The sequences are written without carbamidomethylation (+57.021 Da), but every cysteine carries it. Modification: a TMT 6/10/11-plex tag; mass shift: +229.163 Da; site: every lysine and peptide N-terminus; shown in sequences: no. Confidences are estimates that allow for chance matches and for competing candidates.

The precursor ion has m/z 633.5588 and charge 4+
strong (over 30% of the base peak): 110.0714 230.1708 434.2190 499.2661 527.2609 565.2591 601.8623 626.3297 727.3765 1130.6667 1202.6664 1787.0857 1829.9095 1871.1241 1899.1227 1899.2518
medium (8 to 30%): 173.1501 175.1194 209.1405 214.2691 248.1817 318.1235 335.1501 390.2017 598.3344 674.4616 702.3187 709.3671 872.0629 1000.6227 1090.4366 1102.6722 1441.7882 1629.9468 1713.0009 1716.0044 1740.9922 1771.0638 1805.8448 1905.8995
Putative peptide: CHVTIEKDGGCNHMVCR [0.99]
Modifications: only the fixed ones
Formula: C97[13C]8H173N31[15N]2O31S4
Error: -0.2 ppm
Bonds covered: 10 of 16
Protein: E3 ubiquitin-protein ligase ARIH1 (ARIH1, Q9Y4X5)
Organism: Homo sapiens
Peak annotations:
immonium H	110.0714
y1	175.1194
intact tag	230.1708
y2-NH3	318.1235
y2	335.1501
b1	390.2017
y3	434.2190
a2	499.2661
b2	527.2609
y4	565.2591
a3	598.3344
b3	626.3297
y5	702.3187
b4-H2O	709.3671
b4	727.3765
y9	1090.4366
b8	1441.7882
b12	1829.9095
y14	1905.8995

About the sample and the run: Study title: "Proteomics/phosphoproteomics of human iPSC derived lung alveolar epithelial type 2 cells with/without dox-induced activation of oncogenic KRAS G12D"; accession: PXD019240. Organism(s): Homo sapiens. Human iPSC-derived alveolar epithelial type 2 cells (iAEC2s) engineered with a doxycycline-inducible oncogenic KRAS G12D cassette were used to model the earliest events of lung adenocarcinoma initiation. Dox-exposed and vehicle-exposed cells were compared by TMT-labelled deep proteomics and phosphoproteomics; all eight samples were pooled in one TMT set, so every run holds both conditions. Sample details: strain: iPSC line with NKX2-1 GFP and SFTPC tdTomato reporters; material: iPSC-derived alveolar epithelial type 2 cells; genotype: doxycycline-inducible KRAS G12D in AAVS1; extract: whole proteome; tmt mix: doxycycline vs vehicle. The enzyme used for digestion was trypsin. Mass spectrometer: Q Exactive HF-X. Where isotope peaks gave a fragment's charge, it was converted to its singly charged m/z.